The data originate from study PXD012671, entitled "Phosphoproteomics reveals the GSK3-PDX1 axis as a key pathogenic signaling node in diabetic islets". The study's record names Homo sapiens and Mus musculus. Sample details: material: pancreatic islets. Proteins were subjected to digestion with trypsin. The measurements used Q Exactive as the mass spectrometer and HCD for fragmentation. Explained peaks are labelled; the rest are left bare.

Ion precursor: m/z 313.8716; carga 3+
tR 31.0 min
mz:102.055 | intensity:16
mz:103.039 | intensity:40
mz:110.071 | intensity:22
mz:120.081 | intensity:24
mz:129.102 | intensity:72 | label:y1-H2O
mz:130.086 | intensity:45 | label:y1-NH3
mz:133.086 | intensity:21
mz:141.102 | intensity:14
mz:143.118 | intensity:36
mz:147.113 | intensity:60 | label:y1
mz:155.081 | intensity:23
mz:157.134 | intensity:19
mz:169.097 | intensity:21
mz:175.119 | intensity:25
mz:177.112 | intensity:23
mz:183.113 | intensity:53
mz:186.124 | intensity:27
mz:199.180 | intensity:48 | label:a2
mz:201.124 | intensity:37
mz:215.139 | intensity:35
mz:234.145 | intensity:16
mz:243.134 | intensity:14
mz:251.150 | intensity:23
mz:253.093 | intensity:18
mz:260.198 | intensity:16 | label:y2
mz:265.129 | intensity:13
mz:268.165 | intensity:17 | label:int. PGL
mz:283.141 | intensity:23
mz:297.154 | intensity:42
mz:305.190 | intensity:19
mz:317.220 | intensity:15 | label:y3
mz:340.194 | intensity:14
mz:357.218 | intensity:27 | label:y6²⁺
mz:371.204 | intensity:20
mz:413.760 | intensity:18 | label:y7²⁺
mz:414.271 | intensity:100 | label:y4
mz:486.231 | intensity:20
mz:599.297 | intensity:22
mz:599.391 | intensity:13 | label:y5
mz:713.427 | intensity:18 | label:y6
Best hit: LLNK(cam)PGLK - weak, 45% / ILNK(cam)PGLK - weak, 45%
Leucine and isoleucine cannot be told apart here.